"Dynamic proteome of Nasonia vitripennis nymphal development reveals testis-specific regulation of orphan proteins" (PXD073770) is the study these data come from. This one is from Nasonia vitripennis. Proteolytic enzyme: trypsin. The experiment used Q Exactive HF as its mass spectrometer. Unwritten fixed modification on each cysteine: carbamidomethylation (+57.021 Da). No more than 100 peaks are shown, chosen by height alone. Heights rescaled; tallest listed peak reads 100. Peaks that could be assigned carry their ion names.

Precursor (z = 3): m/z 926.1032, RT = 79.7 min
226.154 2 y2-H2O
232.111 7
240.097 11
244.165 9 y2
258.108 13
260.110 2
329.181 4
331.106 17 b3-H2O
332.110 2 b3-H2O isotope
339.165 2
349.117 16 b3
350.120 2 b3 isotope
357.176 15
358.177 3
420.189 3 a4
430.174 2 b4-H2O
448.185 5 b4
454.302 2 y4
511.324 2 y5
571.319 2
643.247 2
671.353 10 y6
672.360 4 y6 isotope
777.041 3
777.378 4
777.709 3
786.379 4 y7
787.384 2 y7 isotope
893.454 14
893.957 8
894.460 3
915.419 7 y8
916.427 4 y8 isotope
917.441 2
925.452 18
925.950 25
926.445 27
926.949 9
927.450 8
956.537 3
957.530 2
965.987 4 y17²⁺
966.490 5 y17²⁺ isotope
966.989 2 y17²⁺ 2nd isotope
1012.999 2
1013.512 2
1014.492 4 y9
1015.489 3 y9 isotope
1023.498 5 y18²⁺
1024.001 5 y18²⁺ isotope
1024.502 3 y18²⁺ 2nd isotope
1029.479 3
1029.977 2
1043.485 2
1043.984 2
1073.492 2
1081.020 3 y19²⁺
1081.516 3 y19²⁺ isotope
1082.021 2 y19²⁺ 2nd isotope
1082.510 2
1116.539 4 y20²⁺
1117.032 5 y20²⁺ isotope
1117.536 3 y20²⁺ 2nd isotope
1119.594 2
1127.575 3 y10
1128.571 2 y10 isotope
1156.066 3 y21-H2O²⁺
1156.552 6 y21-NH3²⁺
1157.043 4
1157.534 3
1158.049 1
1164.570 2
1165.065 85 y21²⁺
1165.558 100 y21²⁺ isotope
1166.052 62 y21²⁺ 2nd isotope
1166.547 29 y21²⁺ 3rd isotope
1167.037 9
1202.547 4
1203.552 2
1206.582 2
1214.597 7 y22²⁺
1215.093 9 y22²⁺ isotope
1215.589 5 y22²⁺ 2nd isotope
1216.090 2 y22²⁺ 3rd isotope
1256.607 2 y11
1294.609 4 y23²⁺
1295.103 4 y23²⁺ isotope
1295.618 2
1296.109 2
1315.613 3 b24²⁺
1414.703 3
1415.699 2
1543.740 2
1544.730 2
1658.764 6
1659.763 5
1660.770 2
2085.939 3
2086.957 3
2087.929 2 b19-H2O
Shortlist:
1) STCVPADDNSGRLFELVEDCGPLPK, high
Chemical formula: C117H186N32O42S2; Monoisotopic mass: 2775.2844 Da; Error: +1.2 ppm; Matched intensity: 64%; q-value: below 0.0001; Neutral mass: 2775.288 Da; Order not fixed by the main ion series: S1-T2, N9-F14, P22-L23